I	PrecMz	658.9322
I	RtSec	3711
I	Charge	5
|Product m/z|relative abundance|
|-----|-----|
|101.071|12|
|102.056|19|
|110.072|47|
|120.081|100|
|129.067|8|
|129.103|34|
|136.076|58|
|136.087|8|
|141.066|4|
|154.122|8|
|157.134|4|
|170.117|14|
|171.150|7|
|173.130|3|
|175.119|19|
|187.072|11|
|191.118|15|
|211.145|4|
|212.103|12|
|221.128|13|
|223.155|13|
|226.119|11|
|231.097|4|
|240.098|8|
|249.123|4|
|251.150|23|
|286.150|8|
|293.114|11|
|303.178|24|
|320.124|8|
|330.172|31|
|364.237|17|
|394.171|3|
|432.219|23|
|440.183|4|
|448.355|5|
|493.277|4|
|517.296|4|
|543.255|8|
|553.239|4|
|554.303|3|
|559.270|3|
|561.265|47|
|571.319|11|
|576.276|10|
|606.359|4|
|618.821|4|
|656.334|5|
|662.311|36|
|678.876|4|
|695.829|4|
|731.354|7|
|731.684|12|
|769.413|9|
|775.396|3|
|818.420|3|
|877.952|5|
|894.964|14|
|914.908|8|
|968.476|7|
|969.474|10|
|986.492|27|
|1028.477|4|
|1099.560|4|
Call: ADNKFNKEQQN(deam)AFYEILHLPNLTEEQR [possible, 45%] / ADNKFNKEQQNAFYEILHLPNLTEEQR as its M+1 isotope [unlikely, 25%] / ADNKFNKEQQ(deam)NAFYEILHLPNLTEEQR [unlikely, 10%] / ADNKFNKEQ(deam)QNAFYEILHLPNLTEEQR [unlikely, 10%]
From protein: Immunoglobulin G-binding protein A (spa, P38507)
Measured neutral mass: 3289.625 Da
Peaks accounted for, assuming the first: imm. Q 101.071, imm. E 102.056, imm. H 110.072, imm. F 120.081, imm. Y 136.076, y1 175.119, b2 187.072, int. LP 211.145, int. PN 212.103, int. LH-CO 223.155, int. TE 231.097, int. LH 251.150, y2-NH3 286.150, int. YE 293.114, y2 303.178, int. ILH 364.237, y3 432.219, int. FYE 440.183, int. EILH 493.277, y4-H2O 543.255, y4 561.265, b5 576.276, y10(2+) 618.821, y5 662.311, b18(3+) 731.354, b18(3+)+i 731.684, y6 775.396, b7 818.420, y14(2+) 877.952, b15(2+) 914.908, y8-H2O 968.476, y8-NH3 969.474, y8 986.492, y9 1099.560

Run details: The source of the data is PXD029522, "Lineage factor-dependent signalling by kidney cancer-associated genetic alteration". The sample was prepared from Homo sapiens. Sample details: material: cells; health: clear cell renal cell carcinoma; treatment: rabbit IgG control pull-down. The digest was prepared with trypsin. Instrument: Q Exactive (fragmentation by HCD).